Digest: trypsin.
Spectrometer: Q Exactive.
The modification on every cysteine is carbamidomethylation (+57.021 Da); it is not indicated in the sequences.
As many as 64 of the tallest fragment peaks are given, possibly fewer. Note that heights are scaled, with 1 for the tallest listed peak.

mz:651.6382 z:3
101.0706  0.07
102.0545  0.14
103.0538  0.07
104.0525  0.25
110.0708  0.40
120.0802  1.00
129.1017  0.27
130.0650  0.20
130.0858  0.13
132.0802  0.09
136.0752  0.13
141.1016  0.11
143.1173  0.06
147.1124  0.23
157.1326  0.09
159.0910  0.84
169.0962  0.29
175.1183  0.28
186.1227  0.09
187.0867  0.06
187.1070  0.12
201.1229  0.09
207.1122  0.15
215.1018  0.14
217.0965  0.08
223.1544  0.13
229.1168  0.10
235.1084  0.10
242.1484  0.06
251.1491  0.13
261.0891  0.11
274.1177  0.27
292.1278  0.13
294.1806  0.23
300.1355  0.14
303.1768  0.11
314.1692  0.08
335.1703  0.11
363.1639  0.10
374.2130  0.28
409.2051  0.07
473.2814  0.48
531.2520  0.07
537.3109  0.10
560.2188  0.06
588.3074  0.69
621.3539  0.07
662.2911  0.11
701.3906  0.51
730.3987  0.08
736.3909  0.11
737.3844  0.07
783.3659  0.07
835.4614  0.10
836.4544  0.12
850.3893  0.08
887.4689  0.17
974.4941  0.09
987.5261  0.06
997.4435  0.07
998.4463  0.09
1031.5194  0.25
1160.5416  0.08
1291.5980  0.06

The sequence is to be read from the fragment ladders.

Precursor record: m/z 651.6382 | charge 3+ | neutral mass 1951.893 Da.

y series, C-terminal residue first, counted from water plus a proton (19.018):
y1 175.1183: +156.1005 = R
y2 303.1768: +128.0585 = Q
y3 374.2130: +71.0362 = A
y4 473.2814: +99.0684 = V
y5 588.3074: +115.0260 = D
y6 701.3906: +113.0832 = L/I
y7 887.4689: +186.0783 = W
y8 974.4941: +87.0252 = S
y9 1031.5194: +57.0253 = G
y11 1291.5980: +260.0786 = a mass that would fit E + M
Intact peptide (MH+) less the final y ion: 661.30 = a gap of unknown composition

b series, N-terminal end first, starting from the mass of a proton (1.007):
b2 235.1084: +234.1011 = a mass that would fit A + Y, or F + S, or H + P
b3 292.1278: +57.0194 = G
b4 363.1639: +71.0361 = A
b6 531.2520: +168.0881 = a mass that would fit A + P
b7 662.2911: +131.0391 = M

Sequence with mass gaps: [234.1011 Da]GA[168.0881 Da]M[260.0786 Da]GSWLDVAQR. L = Leu or Ile.

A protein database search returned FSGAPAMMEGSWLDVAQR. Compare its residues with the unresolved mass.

Gap 234.1011 -> FS (234.100)
Gap 168.0881 -> PA (168.090)
Gap 260.0786 -> ME (260.083)
Peptide mass: 1951.892 Da (calculated).

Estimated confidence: near certain, 99%
Peaks accounted for: {"F immonium": 120.0802, "W immonium": 159.0910, "y5": 588.3074, "y6": 701.3906, "y4": 473.2814, "internal AP": 169.0962, "y1": 175.1183, "y3": 374.2130, "b3-H2O": 274.1177, "y9": 1031.5194, "M immonium": 104.0525, "y7": 887.4689, "a2": 207.1122, "E immonium": 102.0545, "internal PAM": 300.1355, "internal DV": 215.1018, "b3": 292.1278, "internal DV-CO": 187.1070, "y2": 303.1768, "internal ME": 261.0891, "b7": 662.2911, "a4": 335.1703, "internal AP-CO": 141.1016, "internal LD": 229.1168, "b2": 235.1084, "b4": 363.1639, "internal LD-CO": 201.1229, "y8": 974.4941, "b2-H2O": 217.0965, "b6": 531.2520, "Q immonium": 101.0706, "internal PAMME": 560.2188, "y11": 1291.5980}